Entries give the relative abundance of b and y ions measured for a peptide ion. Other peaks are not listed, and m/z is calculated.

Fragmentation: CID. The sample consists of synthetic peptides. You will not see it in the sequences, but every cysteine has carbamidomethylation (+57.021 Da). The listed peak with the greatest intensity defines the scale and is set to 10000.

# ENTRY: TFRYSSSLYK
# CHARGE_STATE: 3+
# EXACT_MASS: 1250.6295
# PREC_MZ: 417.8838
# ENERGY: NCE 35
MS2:
942.4680 ; intensité 223 "b8"
847.4196 ; intensité 68 "y7"
829.3839 ; intensité 177 "b7"
742.3519 ; intensité 396 "b6"
684.3563 ; intensité 508 "y6"
655.3198 ; intensité 629 "b5"
597.3243 ; intensité 2991 "y5"
575.7982 ; intensité 10000 "y9++"
568.2878 ; intensité 363 "b4"
553.2693 ; intensité 153 "b9++"
510.2922 ; intensité 3152 "y4"
502.2640 ; intensité 6353 "y8++"
471.7376 ; intensité 126 "b8++"
424.2134 ; intensité 391 "y7++"
423.2602 ; intensité 977 "y3"
405.2245 ; intensité 356 "b3"
371.6796 ; intensité 294 "b6++"
342.6818 ; intensité 183 "y6++"
328.1635 ; intensité 1289 "b5++"
310.1761 ; intensité 1948 "y2"
299.1658 ; intensité 483 "y5++"
284.6476 ; intensité 336 "b4++"
255.6497 ; intensité 582 "y4++"
249.1234 ; intensité 939 "b2"
212.1337 ; intensité 146 "y3++"
203.1159 ; intensité 233 "b3++"
147.1128 ; intensité 445 "y1"
//

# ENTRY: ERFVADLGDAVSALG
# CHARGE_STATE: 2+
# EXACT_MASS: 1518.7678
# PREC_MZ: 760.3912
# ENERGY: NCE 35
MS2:
1331.6591 ; intensité 908 "b13"
1260.6219 ; intensité 413 "b12"
1234.6313 ; intensité 104 "y13"
1173.5898 ; intensité 2795 "b11"
1087.5630 ; intensité 59 "y12"
1074.5215 ; intensité 683 "b10"
1003.4843 ; intensité 592 "b9"
988.4946 ; intensité 257 "y11"
917.4575 ; intensité 287 "y10"
888.4574 ; intensité 423 "b8"
831.4359 ; intensité 940 "b7"
802.4305 ; intensité 414 "y9"
722.8752 ; intensité 10000 "b14++"
718.3519 ; intensité 720 "b6"
689.3464 ; intensité 444 "y8"
666.3331 ; intensité 6060 "b13++"
632.3250 ; intensité 124 "y7"
630.8146 ; intensité 625 "b12++"
603.3250 ; intensité 684 "b5"
587.2986 ; intensité 590 "b11++"
537.7643 ; intensité 215 "b10++"
532.2878 ; intensité 431 "b4"
517.2980 ; intensité 145 "y6"
502.2458 ; intensité 48 "b9++"
446.2609 ; intensité 151 "y5"
433.2194 ; intensité 163 "b3"
416.2216 ; intensité 17 "b7++"
347.1925 ; intensité 584 "y4"
286.1510 ; intensité 204 "b2"
260.1605 ; intensité 60 "y3"
//

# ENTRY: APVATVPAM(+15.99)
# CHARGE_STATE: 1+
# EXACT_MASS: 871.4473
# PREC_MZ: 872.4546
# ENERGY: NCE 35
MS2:
801.4175 ; intensité 60 "y8"
707.4086 ; intensité 931 "b8"
704.3647 ; intensité 460 "y7"
636.3715 ; intensité 97 "b7"
605.2963 ; intensité 510 "y6"
539.3188 ; intensité 10000 "b6"
534.2592 ; intensité 282 "y5"
440.2504 ; intensité 664 "b5"
433.2115 ; intensité 756 "y4"
339.2027 ; intensité 510 "b4"
334.1431 ; intensité 4299 "y3"
268.1656 ; intensité 839 "b3"
//

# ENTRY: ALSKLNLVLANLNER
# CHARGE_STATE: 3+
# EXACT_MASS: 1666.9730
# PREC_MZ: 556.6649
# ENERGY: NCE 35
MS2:
1250.7831 ; intensité 3 "b12"
1155.6481 ; intensité 1 "y10"
1137.6990 ; intensité 178 "b11"
1041.6051 ; intensité 15 "y9"
1023.6561 ; intensité 394 "b10"
952.6190 ; intensité 1210 "b9"
928.5211 ; intensité 154 "y8"
839.5349 ; intensité 8115 "b8"
829.4526 ; intensité 8462 "y7"
798.9752 ; intensité 59 "y14++"
747.4379 ; intensité 1057 "b14++"
742.4332 ; intensité 2375 "y13++"
740.4665 ; intensité 7656 "b7"
716.3686 ; intensité 7476 "y6"
682.9166 ; intensité 330 "b13++"
645.3315 ; intensité 10000 "y5"
634.8697 ; intensité 74 "y11++"
627.3824 ; intensité 1161 "b6"
625.8952 ; intensité 5229 "b12++"
578.3276 ; intensité 85 "y10++"
569.3531 ; intensité 2181 "b11++"
531.2885 ; intensité 2460 "y4"
521.3062 ; intensité 185 "y9++"
418.2045 ; intensité 5811 "y3"
400.2554 ; intensité 1147 "b4"
323.1694 ; intensité 426 "y5++"
314.1949 ; intensité 91 "b6++"
304.1616 ; intensité 554 "y2"
272.1605 ; intensité 125 "b3"
266.1479 ; intensité 30 "y4++"
257.1734 ; intensité 14 "b5++"
209.6059 ; intensité 10 "y3++"
200.6314 ; intensité 54 "b4++"
185.1284 ; intensité 623 "b2"
175.1190 ; intensité 276 "y1"
//

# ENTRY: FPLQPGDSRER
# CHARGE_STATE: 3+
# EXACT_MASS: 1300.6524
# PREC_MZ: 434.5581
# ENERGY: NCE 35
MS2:
998.5054 ; intensité 2 "b9"
816.3959 ; intensité 55 "y7"
755.3723 ; intensité 2467 "b7"
719.3431 ; intensité 10 "y6"
662.3217 ; intensité 2 "y5"
640.3453 ; intensité 14 "b6"
583.3239 ; intensité 13 "b5"
577.7993 ; intensité 1807 "y10++"
564.2776 ; intensité 244 "b10++"
547.2947 ; intensité 135 "y4"
529.2729 ; intensité 3389 "y9++"
499.7563 ; intensité 22 "b9++"
486.2711 ; intensité 490 "b4"
472.7309 ; intensité 942 "y8++"
460.2627 ; intensité 7 "y3"
408.7016 ; intensité 2654 "y7++"
360.1752 ; intensité 65 "y6++"
358.2125 ; intensité 139 "b3"
331.6645 ; intensité 56 "y5++"
304.1616 ; intensité 103 "y2"
274.1510 ; intensité 10000 "y4++"
245.1284 ; intensité 406 "b2"
175.1190 ; intensité 255 "y1"
//

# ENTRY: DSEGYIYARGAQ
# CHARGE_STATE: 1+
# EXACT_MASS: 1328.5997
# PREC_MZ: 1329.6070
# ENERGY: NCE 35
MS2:
1214.5801 ; intensité 10000 "y11"
1183.5378 ; intensité 343 "b11"
1127.5480 ; intensité 171 "y10"
1112.5007 ; intensité 121 "b10"
1055.4792 ; intensité 817 "b9"
998.5054 ; intensité 2998 "y9"
941.4839 ; intensité 118 "y8"
899.3781 ; intensité 58 "b8"
828.3410 ; intensité 62 "b7"
778.4206 ; intensité 58 "y7"
665.3365 ; intensité 150 "y6"
665.2777 ; intensité 150 "b6"
552.1936 ; intensité 50 "b5"
502.2732 ; intensité 59 "y5"
431.2361 ; intensité 39 "y4"
//

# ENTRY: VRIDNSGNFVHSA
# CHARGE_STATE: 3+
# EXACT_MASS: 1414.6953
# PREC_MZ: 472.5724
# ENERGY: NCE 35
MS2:
1003.4955 ; intensité 112 "b9"
932.4221 ; intensité 32 "y9"
856.4272 ; intensité 1143 "b8"
818.3792 ; intensité 191 "y8"
742.3842 ; intensité 2019 "b7"
731.3471 ; intensité 1930 "y7"
685.3628 ; intensité 1385 "b6"
674.3256 ; intensité 3992 "y6"
663.8311 ; intensité 2651 "b12++"
620.3151 ; intensité 468 "b11++"
598.3307 ; intensité 1375 "b5"
580.7702 ; intensité 588 "y11++"
560.2827 ; intensité 5986 "y5"
551.7856 ; intensité 1926 "b10++"
524.2281 ; intensité 151 "y10++"
502.2514 ; intensité 8550 "b9++"
484.2878 ; intensité 1306 "b4"
466.7147 ; intensité 2686 "y9++"
428.7172 ; intensité 5269 "b8++"
413.2143 ; intensité 10000 "y4"
409.6932 ; intensité 1564 "y8++"
371.6957 ; intensité 2024 "b7++"
369.2609 ; intensité 351 "b3"
366.1772 ; intensité 2162 "y7++"
343.1850 ; intensité 3784 "b6++"
337.6665 ; intensité 2676 "y6++"
314.1459 ; intensité 2137 "y3"
299.6690 ; intensité 445 "b5++"
280.6450 ; intensité 1643 "y5++"
256.1768 ; intensité 345 "b2"
207.1108 ; intensité 64 "y4++"
185.1341 ; intensité 366 "b3++"
177.0870 ; intensité 259 "y2"
//

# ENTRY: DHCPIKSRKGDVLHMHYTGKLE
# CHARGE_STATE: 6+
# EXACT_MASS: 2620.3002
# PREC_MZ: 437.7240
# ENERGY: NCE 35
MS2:
1056.5728 ; intensité 34 "y18++"
978.4713 ; intensité 63 "y8"
956.4751 ; intensité 20 "b16++"
935.9833 ; intensité 22 "y16++"
887.9456 ; intensité 355 "b15++"
847.4308 ; intensité 356 "y7"
838.3876 ; intensité 167 "b7"
836.0984 ; intensité 21 "y21+++"
822.4254 ; intensité 525 "b14++"
814.4167 ; intensité 180 "y14++"
790.4120 ; intensité 113 "y20+++"
753.8959 ; intensité 594 "b13++"
751.3556 ; intensité 84 "b6"
750.3692 ; intensité 368 "y13++"
737.0685 ; intensité 263 "y19+++"
726.0228 ; intensité 412 "b18+++"
721.8585 ; intensité 125 "y12++"
710.3719 ; intensité 1414 "y6"
697.3539 ; intensité 861 "b12++"
692.3403 ; intensité 1354 "b17+++"
664.3450 ; intensité 393 "y11++"
647.8197 ; intensité 707 "b11++"
637.9858 ; intensité 3665 "b16+++"
624.3246 ; intensité 1180 "y16+++"
623.2606 ; intensité 1052 "b5"
614.8108 ; intensité 594 "y10++"
595.3139 ; intensité 785 "y15+++"
592.2995 ; intensité 8062 "b15+++"
590.3062 ; intensité 1350 "b10++"
561.7955 ; intensité 1354 "b9++"
558.2687 ; intensité 10000 "y9++"
548.6193 ; intensité 5410 "b14+++"
547.3086 ; intensité 9219 "y5"
543.2802 ; intensité 2498 "y14+++"
510.1765 ; intensité 7007 "b4"
502.9330 ; intensité 6533 "b13+++"
500.5819 ; intensité 8623 "y13+++"
497.7480 ; intensité 3330 "b8++"
489.7393 ; intensité 4700 "y8++"
481.5747 ; intensité 4282 "y12+++"
465.2383 ; intensité 3696 "b12+++"
446.2609 ; intensité 8691 "y4"
443.2324 ; intensité 4214 "y11+++"
432.2155 ; intensité 3879 "b11+++"
424.2191 ; intensité 8188 "y7++"
413.1238 ; intensité 5151 "b3"
410.2096 ; intensité 6343 "y10+++"
393.8732 ; intensité 4480 "b10+++"
389.2395 ; intensité 2854 "y3"
376.1814 ; intensité 1183 "b6++"
374.8661 ; intensité 1017 "b9+++"
372.5149 ; intensité 4390 "y9+++"
355.6896 ; intensité 5513 "y6++"
332.1678 ; intensité 1475 "b8+++"
326.8286 ; intensité 1359 "y8+++"
312.1339 ; intensité 392 "b5++"
283.1485 ; intensité 313 "y7+++"
280.1341 ; intensité 576 "b7+++"
274.1579 ; intensité 659 "y5++"
261.1445 ; intensité 1832 "y2"
253.0931 ; intensité 4487 "b2"
251.1234 ; intensité 383 "b6+++"
207.0655 ; intensité 365 "b3++"
195.1234 ; intensité 894 "y3++"
148.0604 ; intensité 3018 "y1"
127.0502 ; intensité 58 "b2++"
//

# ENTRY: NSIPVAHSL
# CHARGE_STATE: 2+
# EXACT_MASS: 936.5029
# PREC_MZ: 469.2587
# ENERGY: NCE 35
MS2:
823.4672 ; intensité 32 "y8"
806.4155 ; intensité 30 "b8"
736.4352 ; intensité 759 "y7"
719.3835 ; intensité 34 "b7"
623.3511 ; intensité 10000 "y6"
582.3246 ; intensité 56 "b6"
526.2984 ; intensité 64 "y5"
511.2875 ; intensité 34 "b5"
427.2299 ; intensité 103 "y4"
412.2372 ; intensité 144 "y8++"
412.2191 ; intensité 144 "b4"
403.7114 ; intensité 100 "b8++"
368.7213 ; intensité 266 "y7++"
356.1928 ; intensité 116 "y3"
315.1663 ; intensité 5342 "b3"
312.1792 ; intensité 417 "y6++"
219.1339 ; intensité 27 "y2"
214.1186 ; intensité 1 "y4++"
202.0822 ; intensité 560 "b2"
//

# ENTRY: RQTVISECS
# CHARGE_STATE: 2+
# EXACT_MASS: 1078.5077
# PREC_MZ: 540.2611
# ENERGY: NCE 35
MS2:
974.4724 ; intensité 318 "b8"
923.4139 ; intensité 13 "y8"
814.4418 ; intensité 5059 "b7"
795.3553 ; intensité 253 "y7"
694.3076 ; intensité 330 "y6"
685.3992 ; intensité 1860 "b6"
598.3671 ; intensité 10000 "b5"
595.2392 ; intensité 2449 "y5"
487.7398 ; intensité 8691 "b8++"
485.2831 ; intensité 9360 "b4"
482.1552 ; intensité 6807 "y4"
407.7245 ; intensité 1043 "b7++"
395.1231 ; intensité 977 "y3"
386.2146 ; intensité 302 "b3"
343.2032 ; intensité 7 "b6++"
285.1670 ; intensité 243 "b2"
266.0805 ; intensité 3000 "y2"
//

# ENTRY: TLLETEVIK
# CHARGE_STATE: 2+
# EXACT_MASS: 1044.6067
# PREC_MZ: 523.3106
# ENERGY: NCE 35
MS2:
944.5663 ; intensité 95 "y8"
899.5084 ; intensité 483 "b8"
831.4822 ; intensité 10000 "y7"
786.4244 ; intensité 247 "b7"
718.3981 ; intensité 4397 "y6"
687.3560 ; intensité 109 "b6"
589.3555 ; intensité 1747 "y5"
558.3134 ; intensité 160 "b5"
488.3079 ; intensité 411 "y4"
472.7868 ; intensité 305 "y8++"
457.2657 ; intensité 712 "b4"
416.2448 ; intensité 1907 "y7++"
359.7027 ; intensité 165 "y6++"
359.2653 ; intensité 165 "y3"
328.2231 ; intensité 1135 "b3"
295.1814 ; intensité 22 "y5++"
260.1969 ; intensité 215 "y2"
215.1390 ; intensité 5024 "b2"
147.1128 ; intensité 16 "y1"
//

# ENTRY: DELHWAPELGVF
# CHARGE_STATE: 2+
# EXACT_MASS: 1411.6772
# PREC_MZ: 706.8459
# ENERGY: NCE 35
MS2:
1247.6055 ; intensité 481 "b11"
1168.6150 ; intensité 16 "y10"
1148.5371 ; intensité 1598 "b10"
1091.5156 ; intensité 798 "b9"
1055.5309 ; intensité 40 "y9"
978.4316 ; intensité 674 "b8"
918.4720 ; intensité 71 "y8"
849.3890 ; intensité 74 "b7"
752.3362 ; intensité 2380 "b6"
732.3926 ; intensité 115 "y7"
681.2991 ; intensité 168 "b5"
661.3555 ; intensité 2281 "y6"
649.3324 ; intensité 115 "y11++"
624.3064 ; intensité 10000 "b11++"
574.7722 ; intensité 4795 "b10++"
564.3028 ; intensité 94 "y5"
546.2615 ; intensité 362 "b9++"
528.2691 ; intensité 203 "y9++"
495.2198 ; intensité 166 "b4"
435.2602 ; intensité 291 "y4"
425.1981 ; intensité 52 "b7++"
358.1609 ; intensité 18 "b3"
322.1761 ; intensité 213 "y3"
265.1547 ; intensité 151 "y2"
245.0768 ; intensité 45 "b2"
//

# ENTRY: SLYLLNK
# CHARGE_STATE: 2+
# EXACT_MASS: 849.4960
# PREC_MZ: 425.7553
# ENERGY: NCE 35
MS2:
763.4713 ; intensité 27 "y6"
704.3978 ; intensité 85 "b6"
650.3872 ; intensité 10000 "y5"
590.3548 ; intensité 246 "b5"
487.3239 ; intensité 947 "y4"
477.2708 ; intensité 438 "b4"
382.2393 ; intensité 42 "y6++"
374.2398 ; intensité 629 "y3"
364.1867 ; intensité 584 "b3"
325.6972 ; intensité 385 "y5++"
261.1557 ; intensité 282 "y2"
244.1656 ; intensité 58 "y4++"
201.1234 ; intensité 2563 "b2"
147.1128 ; intensité 32 "y1"
//

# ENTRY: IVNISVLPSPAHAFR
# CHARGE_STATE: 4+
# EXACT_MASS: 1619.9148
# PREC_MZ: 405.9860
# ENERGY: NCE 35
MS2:
923.5560 ; intensité 7 "b9"
882.4581 ; intensité 10 "y8"
739.4713 ; intensité 354 "b7"
704.8884 ; intensité 30 "y13++"
698.3733 ; intensité 127 "y6"
650.3746 ; intensité 27 "b13++"
626.3872 ; intensité 10000 "b6"
601.3205 ; intensité 515 "y5"
591.3250 ; intensité 1777 "y11++"
547.8089 ; intensité 1809 "y10++"
530.2834 ; intensité 763 "y4"
527.3188 ; intensité 4978 "b5"
503.2842 ; intensité 627 "y14+++"
498.2747 ; intensité 2188 "y9++"
470.2614 ; intensité 8013 "y13+++"
441.7327 ; intensité 9014 "y8++"
440.2867 ; intensité 834 "b4"
394.5524 ; intensité 2399 "y11+++"
393.2245 ; intensité 986 "y3"
393.2063 ; intensité 986 "y7++"
365.5417 ; intensité 866 "y10+++"
349.6903 ; intensité 263 "y6++"
332.5189 ; intensité 3940 "y9+++"
322.1874 ; intensité 55 "y2"
301.1639 ; intensité 92 "y5++"
294.8242 ; intensité 1361 "y8+++"
265.6453 ; intensité 65 "y4++"
262.4733 ; intensité 70 "y7+++"
233.4626 ; intensité 135 "y6+++"
213.1598 ; intensité 2220 "b2"
201.1117 ; intensité 313 "y5+++"
197.1159 ; intensité 50 "y3++"
177.4326 ; intensité 25 "y4+++"
175.1190 ; intensité 221 "y1"
//